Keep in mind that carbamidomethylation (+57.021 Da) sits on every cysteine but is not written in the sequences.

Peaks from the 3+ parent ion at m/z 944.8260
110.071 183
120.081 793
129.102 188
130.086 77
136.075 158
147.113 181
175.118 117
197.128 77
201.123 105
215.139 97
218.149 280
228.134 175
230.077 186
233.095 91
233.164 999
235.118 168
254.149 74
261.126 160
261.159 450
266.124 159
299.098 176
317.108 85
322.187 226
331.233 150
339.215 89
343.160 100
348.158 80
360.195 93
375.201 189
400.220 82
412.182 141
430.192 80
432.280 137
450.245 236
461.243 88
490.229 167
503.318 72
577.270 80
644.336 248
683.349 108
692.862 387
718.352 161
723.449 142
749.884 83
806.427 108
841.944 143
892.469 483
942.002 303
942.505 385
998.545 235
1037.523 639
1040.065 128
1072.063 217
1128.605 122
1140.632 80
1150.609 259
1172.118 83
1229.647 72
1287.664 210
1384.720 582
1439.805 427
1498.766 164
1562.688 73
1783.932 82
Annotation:
ion	m/z
y1	147.11
y2	218.15
y3	331.23
y4	432.28
y5	503.32
y10	1037.52
y11	1150.61
y12	1287.66
y12^2+	644.34
y13	1384.72
y13^2+	692.86
y14	1498.77
y14^2+	749.88
y15^2+	806.43
y17	1783.93
y17^2+	892.47
y18^2+	942.00
y19^2+	998.55
y20^2+	1072.06
y21^2+	1128.61
y22^2+	1172.12
b2	261.16
b3	375.20
b4	490.23
y1-H2O	129.10
y1-NH3	130.09
y2-NH3	201.12
y8-H2O^2+	400.22
y20-CH4SO^2+	1040.07
a2	233.16
int(TI-H2O)	197.13
int(TI)	215.14
int(LN)	228.13
int(ND)	230.08
int(PH)	235.12
int(LM(+15.99))	261.13
int(NDS-H2O)	299.10
int(NDS)	317.11
int(LND)	343.16
int(SLM(+15.99))	348.16
int(M(+15.99)LV)	360.20
int(LNDS)	430.19
int(SLM(+15.99)L)	461.24
imm. H	110.07
imm. F	120.08
imm. Y	136.08
y18^2+ 13C	942.51
Ranked matches:
  FLNDSLM(+15.99)LVTALNPHIGYENAATIAK, probability 0.99
Mods: oxidation on M7; Chemical formula: C127H202N32O39S; Mass error: +1.2 ppm; Matched intensity: 81%

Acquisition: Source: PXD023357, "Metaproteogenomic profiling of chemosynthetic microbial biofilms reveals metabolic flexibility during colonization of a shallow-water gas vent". The protein sample was treated with trypsin for digestion.